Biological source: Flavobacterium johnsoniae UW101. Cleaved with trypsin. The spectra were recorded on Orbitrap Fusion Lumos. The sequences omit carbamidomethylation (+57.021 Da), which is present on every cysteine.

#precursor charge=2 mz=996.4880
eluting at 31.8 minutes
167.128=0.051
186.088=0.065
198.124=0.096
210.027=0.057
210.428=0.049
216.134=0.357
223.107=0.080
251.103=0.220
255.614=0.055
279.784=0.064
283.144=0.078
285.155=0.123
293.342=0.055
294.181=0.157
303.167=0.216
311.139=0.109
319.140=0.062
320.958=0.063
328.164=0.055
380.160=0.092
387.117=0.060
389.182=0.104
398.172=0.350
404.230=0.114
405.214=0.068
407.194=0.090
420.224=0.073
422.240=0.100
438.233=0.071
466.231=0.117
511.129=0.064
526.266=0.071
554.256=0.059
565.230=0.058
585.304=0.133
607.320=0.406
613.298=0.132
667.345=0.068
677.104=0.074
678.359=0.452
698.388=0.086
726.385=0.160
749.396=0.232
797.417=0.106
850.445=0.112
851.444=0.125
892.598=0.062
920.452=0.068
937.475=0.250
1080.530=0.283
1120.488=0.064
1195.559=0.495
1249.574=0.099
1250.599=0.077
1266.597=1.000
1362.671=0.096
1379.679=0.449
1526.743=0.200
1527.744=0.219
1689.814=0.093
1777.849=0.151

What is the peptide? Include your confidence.
  SKSYFIADE[+14.0157]STAAGQQFK [very likely, 90%]

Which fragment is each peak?
1266.597 (y(12)) | 1195.559 (y(11)) | 678.359 (y(6)) | 1379.679 (y(13)) | 607.320 (y(5)) | 216.134 (b(2)) | 398.172 (int SYF) | 1080.530 (y(10)) | 937.475 (y(9)) | 749.396 (y(7)) | 251.103 (int SY) | 1527.744 (y(14) iso1) | 303.167 (b(3)) | 1526.743 (y(14)) | 726.385 (b(6)) | 294.181 (y(2)) | 585.304 (a(5)) | 613.298 (b(5)) | 285.155 (b(3)-18) | 466.231 (b(4)) | 404.230 (y(3)-18) | 850.445 (y(8)) | 311.139 (int YF) | 797.417 (b(7)) | 422.240 (y(3)) | 1249.574 (y(12)-17) | 198.124 (b(2)-18) | 1689.814 (y(15)) | 380.160 (int SYF-18) | 698.388 (a(6)) | 223.107 (int SY-28) | 283.144 (int YF-28) | 526.266 (int KSYF) | 438.233 (a(4)) | 920.452 (y(9)-17) | 405.214 (y(3)-17) | 186.088 (int GQ) | 328.164 (int AAGQ)

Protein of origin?
Hypothetical lipoprotein (Fjoh_5006, A5F9W8), residues 90 to 107.